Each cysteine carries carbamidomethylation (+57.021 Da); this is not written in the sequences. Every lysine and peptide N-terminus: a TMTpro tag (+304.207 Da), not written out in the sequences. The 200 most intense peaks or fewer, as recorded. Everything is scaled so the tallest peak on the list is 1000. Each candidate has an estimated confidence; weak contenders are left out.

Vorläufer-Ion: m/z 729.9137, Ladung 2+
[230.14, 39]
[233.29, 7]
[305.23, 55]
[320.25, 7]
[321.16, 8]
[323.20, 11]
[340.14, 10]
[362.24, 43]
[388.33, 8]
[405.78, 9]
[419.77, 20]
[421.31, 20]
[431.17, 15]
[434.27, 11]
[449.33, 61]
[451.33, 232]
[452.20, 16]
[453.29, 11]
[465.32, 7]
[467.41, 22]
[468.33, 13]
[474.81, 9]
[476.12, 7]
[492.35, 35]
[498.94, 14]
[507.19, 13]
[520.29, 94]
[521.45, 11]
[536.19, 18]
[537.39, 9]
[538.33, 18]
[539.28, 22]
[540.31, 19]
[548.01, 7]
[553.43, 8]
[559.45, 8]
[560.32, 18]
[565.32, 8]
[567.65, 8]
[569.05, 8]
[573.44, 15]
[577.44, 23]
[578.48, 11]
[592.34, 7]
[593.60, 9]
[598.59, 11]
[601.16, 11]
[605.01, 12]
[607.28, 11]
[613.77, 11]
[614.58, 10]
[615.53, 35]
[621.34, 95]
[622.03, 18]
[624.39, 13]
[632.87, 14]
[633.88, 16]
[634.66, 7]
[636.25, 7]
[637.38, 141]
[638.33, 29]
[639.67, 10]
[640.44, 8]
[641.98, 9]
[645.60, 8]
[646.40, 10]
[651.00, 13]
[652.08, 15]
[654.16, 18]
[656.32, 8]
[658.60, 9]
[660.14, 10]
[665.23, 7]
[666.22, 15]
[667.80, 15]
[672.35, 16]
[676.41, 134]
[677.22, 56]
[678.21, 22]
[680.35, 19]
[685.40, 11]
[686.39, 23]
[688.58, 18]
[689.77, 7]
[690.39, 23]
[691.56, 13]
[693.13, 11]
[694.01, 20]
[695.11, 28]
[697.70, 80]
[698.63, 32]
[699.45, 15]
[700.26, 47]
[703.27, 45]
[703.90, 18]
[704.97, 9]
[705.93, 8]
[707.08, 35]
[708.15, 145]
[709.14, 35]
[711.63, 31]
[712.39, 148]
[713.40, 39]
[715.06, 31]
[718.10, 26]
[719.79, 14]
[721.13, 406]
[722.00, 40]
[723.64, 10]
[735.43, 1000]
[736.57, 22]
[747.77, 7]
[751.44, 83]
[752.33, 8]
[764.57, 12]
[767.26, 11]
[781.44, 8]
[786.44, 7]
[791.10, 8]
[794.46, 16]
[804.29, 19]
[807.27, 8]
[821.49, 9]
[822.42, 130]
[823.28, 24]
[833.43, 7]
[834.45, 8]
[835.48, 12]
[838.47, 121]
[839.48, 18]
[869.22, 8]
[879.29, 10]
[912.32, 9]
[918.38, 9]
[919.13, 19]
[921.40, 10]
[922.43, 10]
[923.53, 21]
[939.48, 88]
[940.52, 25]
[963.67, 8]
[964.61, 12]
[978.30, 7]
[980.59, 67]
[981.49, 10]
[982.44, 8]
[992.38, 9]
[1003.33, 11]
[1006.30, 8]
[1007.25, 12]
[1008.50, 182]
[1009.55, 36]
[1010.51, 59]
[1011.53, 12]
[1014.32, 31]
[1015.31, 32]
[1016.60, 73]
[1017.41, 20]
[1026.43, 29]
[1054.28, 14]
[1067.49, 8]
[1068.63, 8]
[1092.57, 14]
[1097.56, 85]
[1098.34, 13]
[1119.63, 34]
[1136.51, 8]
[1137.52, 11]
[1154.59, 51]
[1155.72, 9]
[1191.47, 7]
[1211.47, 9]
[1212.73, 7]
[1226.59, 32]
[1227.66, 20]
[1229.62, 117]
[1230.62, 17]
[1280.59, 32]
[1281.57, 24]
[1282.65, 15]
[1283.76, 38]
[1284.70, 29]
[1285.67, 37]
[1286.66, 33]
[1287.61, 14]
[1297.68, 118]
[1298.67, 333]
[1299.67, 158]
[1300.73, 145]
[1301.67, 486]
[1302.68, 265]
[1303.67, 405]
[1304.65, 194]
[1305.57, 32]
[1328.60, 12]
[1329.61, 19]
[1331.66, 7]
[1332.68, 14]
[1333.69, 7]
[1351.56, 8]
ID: GSATSNWK
Match confidence: 0.99
PTMs: only the fixed ones; Bonds covered: 7 of 7; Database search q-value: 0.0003; Protein match: Transcriptional repressor p66-alpha (GATAD2A, Q86YP4); Residues: 577-584; Order not fixed by the main ion series: none
Fragment ions: b1 (362.24); y4(2+) (419.77); a2 (421.31); b2 (449.33); y1 (451.33); y1 isotope (452.20); a3 (492.35); b3 (520.29); b3 isotope (521.45); b4 (621.34); y2 (637.38); y2 isotope (638.33); b5-18 (690.39); b5-18 isotope (691.56); precursor-18(2+) (721.13); y3 (751.44); y3 isotope (752.33); b6 (822.42); b6 isotope (823.28); y4 (838.47); y4 isotope (839.48); y5 (939.48); y5 isotope (940.52); b7 (1008.50); b7 isotope (1009.55); y6 (1010.51); y6 isotope (1011.53); y7 (1097.56)

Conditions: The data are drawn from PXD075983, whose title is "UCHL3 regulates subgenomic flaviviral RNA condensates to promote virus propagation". Origin (species): Homo sapiens. Experimental condition: strain: HEK293; material: streptavidin pulldown of cell lysate; extract: biotinylated proteins (BASU proximity labelling, streptavidin enrichment); mixed conditions: ZIKV sfRNA-BoxB or control RNA motif, Zika virus or mock infection. Digestion protease: trypsin. Fragmentation by CID; spectra measured on Q Exactive HF. Fragment masses are of low resolution, good to about 0.5 m/z.